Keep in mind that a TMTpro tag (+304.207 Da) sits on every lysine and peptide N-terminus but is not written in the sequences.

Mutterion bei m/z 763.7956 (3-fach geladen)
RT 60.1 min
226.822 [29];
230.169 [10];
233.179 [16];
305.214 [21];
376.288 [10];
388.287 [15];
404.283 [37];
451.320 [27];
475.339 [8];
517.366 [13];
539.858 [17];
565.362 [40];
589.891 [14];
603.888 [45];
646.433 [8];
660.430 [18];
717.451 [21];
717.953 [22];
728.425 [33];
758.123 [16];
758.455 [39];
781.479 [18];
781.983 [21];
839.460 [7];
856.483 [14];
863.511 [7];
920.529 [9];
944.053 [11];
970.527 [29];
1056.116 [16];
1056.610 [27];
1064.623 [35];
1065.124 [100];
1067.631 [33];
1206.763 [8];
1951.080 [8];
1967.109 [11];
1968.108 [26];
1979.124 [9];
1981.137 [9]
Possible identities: {"VLKEQINQYNK": "very strong, 99%"}
Formula: C85[13C]21H176N20[15N]6O28
Cleavages seen: 10 of 10
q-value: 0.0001
Precursor neutral mass: 2288.365 Da
Interpreted peaks:
226.822 [29] unassigned;
230.169 [10] unassigned;
233.179 [16] unassigned;
305.214 [21] cleaved tag;
376.288 [10] a1;
388.287 [15] unassigned;
404.283 [37] b1;
451.320 [27] y1;
475.339 [8] b3(2+);
517.366 [13] b2;
539.858 [17] b4(2+);
565.362 [40] y2;
589.891 [14] unassigned;
603.888 [45] b5(2+);
646.433 [8] unassigned;
660.430 [18] b6(2+);
717.451 [21] b7(2+);
717.953 [22] b7(2+) 13C;
728.425 [33] y3;
758.123 [16] precursor-NH3(3+);
758.455 [39] precursor-NH3(3+) 13C;
781.479 [18] b8(2+);
781.983 [21] b8(2+) 13C;
839.460 [7] y4-NH3;
856.483 [14] y4;
863.511 [7] unassigned;
920.529 [9] unassigned;
944.053 [11] unassigned;
970.527 [29] y5;
1056.116 [16] unassigned;
1056.610 [27] unassigned;
1064.623 [35] unassigned;
1065.124 [100] unassigned;
1067.631 [33] unassigned;
1206.763 [8] b5;
1951.080 [8] unassigned;
1967.109 [11] unassigned;
1968.108 [26] unassigned;
1979.124 [9] unassigned;
1981.137 [9] unassigned

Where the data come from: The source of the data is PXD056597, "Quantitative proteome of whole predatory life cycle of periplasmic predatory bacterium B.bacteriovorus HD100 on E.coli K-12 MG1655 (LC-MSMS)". The sample originates from Bdellovibrio bacteriovorus HD100. The sample: strain: HD100 and K-12 MG1655; material: cell pellet; genotype: wild type; medium: Ca/HEPES buffer. Peptides were generated by digestion with trypsin. Measurements were performed with Orbitrap Fusion Lumos as the instrument.